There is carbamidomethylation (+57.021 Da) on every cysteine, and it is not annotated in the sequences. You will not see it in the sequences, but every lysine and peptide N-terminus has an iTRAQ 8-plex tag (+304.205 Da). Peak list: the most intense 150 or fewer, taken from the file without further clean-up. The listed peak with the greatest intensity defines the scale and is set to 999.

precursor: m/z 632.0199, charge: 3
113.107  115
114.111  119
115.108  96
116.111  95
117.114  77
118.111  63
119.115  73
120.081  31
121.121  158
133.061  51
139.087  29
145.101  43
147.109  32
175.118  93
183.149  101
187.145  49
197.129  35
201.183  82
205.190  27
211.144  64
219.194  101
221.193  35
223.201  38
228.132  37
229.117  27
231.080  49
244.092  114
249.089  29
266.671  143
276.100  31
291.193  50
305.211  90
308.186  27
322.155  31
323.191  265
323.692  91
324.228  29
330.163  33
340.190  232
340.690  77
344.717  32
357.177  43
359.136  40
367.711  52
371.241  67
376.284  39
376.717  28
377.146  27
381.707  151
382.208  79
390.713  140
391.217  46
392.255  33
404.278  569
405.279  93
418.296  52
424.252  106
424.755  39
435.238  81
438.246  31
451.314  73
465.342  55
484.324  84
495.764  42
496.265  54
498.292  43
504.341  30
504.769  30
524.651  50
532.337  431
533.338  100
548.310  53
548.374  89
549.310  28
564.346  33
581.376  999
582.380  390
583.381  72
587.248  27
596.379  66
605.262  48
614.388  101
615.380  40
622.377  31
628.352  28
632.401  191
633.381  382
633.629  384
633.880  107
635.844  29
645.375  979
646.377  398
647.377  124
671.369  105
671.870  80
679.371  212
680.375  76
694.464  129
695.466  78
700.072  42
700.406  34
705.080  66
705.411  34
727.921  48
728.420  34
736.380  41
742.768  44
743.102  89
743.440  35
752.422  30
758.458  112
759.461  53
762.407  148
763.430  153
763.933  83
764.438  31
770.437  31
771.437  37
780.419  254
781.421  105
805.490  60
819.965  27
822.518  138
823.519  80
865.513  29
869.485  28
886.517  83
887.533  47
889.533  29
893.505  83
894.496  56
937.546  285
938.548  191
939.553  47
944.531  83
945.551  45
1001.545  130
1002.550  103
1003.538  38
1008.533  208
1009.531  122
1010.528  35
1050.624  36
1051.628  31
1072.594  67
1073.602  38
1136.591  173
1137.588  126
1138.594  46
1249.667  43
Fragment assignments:
175.12,y1 +R
322.16,y2 +M[Oxidation]
435.24,y3 +L
645.38,y5 +PL
323.19,y5^2
758.46,y6 +L
886.52,y7 +Q
1001.55,y8 +D
404.28,b1 +V
532.34,b2 +Q
679.37,b3 +M[Oxidation]
780.42,b4 +T
893.51,b5 +L
1008.53,b6 +D
1136.59,b7 +Q
1249.67,b8 +L
371.24,y3-64
484.32,y4-64
581.38,y5-64
628.35,y5-17
291.19,y5-64^2
694.46,y6-64
822.52,y7-64
869.49,y7-17
937.55,y8-64
1050.62,y9-64
615.38,b3-64
762.41,b4-18
944.53,b6-64
1072.59,b7-64
376.28,a1
504.34,a2
752.42,a4
865.51,a5
324.23,LPL internal
330.16,TLD internal
357.18,LDQ internal
359.14,QM[Oxidation]T-18 internal
377.15,QM[Oxidation]T internal
305.21,cleaved tag
113.11,reporter ion
114.11,reporter ion
115.11,reporter ion
116.11,reporter ion
117.11,reporter ion
118.11,reporter ion
119.12,reporter ion
121.12,reporter ion
323.69,y5^2 iso1
405.28,b1 iso1
533.34,b2 iso1
582.38,y5-64 iso1
583.38,y5-64 iso2
646.38,y5 iso1
647.38,y5 iso2
680.38,b3 iso1
695.47,y6-64 iso1
759.46,y6 iso1
781.42,b4 iso1
823.52,y7-64 iso1
938.55,y8-64 iso1
939.55,y8-64 iso2
1002.55,y8 iso1
1009.53,b6 iso1
1010.53,b6 iso2
1051.63,y9-64 iso1
1073.60,b7-64 iso1
1137.59,b7 iso1
1138.59,b7 iso2
Interpretation: VQM[Oxidation]TLDQLPLLM[Oxidation]R (99%)
PTMs: oxidation on M3 and oxidation on M12
Calculated monoisotopic mass: 1893.0370 Da
Share of listed intensity explained: 63%
Residues the ladder does not order: P9-L10

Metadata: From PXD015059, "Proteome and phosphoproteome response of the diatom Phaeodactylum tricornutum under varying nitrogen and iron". The origin of the sample is Phaeodactylum tricornutum. Sample details: material: cells. The proteins were cleaved with trypsin. Measurements were performed with LTQ Orbitrap Velos as the instrument.